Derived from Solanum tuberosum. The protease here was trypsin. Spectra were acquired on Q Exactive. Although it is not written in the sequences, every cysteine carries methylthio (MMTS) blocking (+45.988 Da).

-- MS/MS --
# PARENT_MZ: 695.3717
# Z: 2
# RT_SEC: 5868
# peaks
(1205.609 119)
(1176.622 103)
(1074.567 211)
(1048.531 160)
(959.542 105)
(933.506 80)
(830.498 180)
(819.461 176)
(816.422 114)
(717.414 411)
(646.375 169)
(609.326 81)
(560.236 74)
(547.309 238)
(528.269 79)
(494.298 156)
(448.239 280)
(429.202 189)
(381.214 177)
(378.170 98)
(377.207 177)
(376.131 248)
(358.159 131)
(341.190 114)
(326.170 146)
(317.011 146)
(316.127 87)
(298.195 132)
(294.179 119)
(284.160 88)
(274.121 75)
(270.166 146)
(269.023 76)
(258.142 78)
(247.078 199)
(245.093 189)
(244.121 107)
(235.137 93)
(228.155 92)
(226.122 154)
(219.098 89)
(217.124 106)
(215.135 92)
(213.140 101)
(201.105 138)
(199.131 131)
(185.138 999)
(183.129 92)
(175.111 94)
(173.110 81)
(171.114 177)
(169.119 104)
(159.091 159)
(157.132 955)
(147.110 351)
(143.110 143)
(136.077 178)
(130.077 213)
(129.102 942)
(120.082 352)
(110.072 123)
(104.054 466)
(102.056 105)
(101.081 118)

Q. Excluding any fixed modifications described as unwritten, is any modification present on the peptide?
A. None.

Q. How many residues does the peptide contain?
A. 13 residues long.

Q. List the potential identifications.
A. ALMDEIAVVATEK - 99%

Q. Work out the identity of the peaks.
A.
| m/z | ion |
|---|---|
| 102.06 | Imm-E |
| 104.05 | Imm-M |
| 129.10 | y1-H2O |
| 147.11 | y1 |
| 157.13 | a2 |
| 258.14 | y2-H2O |
| 358.16 | internal DEI |
| 377.21 | y3 |
| 448.24 | y4 |
| 547.31 | y5 |
| 560.24 | b5 |
| 646.38 | y6 |
| 717.41 | y7 |
| 830.50 | y8 |
| 959.54 | y9 |
| 1074.57 | y10 |
| 1205.61 | y11 |

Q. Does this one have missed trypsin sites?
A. None present.

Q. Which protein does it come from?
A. Phosphoenolpyruvate carboxylase (PPC1, P29196), residues 710 to 722 (other genes whose proteins hold it: 2).

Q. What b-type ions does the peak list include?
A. b5.

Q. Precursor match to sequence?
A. The calculated value is m/z 695.3683, and the resulting error is +4.8 ppm.